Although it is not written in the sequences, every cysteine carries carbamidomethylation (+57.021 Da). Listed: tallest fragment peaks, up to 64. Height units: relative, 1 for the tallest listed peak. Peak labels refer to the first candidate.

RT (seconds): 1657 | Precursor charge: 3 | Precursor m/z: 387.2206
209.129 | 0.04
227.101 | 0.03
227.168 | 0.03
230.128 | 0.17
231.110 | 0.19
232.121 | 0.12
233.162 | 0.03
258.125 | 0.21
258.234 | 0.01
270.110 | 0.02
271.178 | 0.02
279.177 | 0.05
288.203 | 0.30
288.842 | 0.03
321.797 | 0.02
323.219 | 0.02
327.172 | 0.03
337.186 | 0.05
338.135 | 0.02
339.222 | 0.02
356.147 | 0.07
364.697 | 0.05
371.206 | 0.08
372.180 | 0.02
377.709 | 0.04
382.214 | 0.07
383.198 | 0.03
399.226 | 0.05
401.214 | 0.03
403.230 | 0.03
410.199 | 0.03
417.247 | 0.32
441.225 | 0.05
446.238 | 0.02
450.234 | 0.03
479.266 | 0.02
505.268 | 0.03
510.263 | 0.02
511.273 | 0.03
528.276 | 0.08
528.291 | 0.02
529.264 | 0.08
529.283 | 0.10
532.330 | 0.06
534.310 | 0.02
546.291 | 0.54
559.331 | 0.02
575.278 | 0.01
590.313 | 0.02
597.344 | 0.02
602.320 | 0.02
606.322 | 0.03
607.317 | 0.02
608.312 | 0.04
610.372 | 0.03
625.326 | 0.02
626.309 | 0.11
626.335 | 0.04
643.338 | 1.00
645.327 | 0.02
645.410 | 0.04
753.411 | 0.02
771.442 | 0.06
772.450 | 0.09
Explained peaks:
y2 +LR 288.20
y3 +E 417.25
y3^2 209.13
y4 +E 546.29
y5 +P 643.34
y6 +K 771.44
y2-NH3 271.18
y4-H2O 528.28
y4-NH3 529.26
y5-H2O 625.33
y5-NH3 626.31
y6-H2O 753.41
y6-NH3^2 377.71
b2-H2O 258.13
b3-H2O 371.21
b5-NH3 597.34
int PEE-H2O 338.14
int PEE 356.15
int EEL 372.18
Putative peptide: QFLKPEELR [99%]
PTMs: none
Molecular formula: C53H86N14O15
Error: +0.2 ppm
Matched intensity: 62%
Bond coverage: 5 of 8

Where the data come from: Material from Caulobacter vibrioides NA1000 was analysed. Sample details: strain: NA1000; material: whole cells. Protease for the digest: trypsin. The spectra were recorded on timsTOF Pro.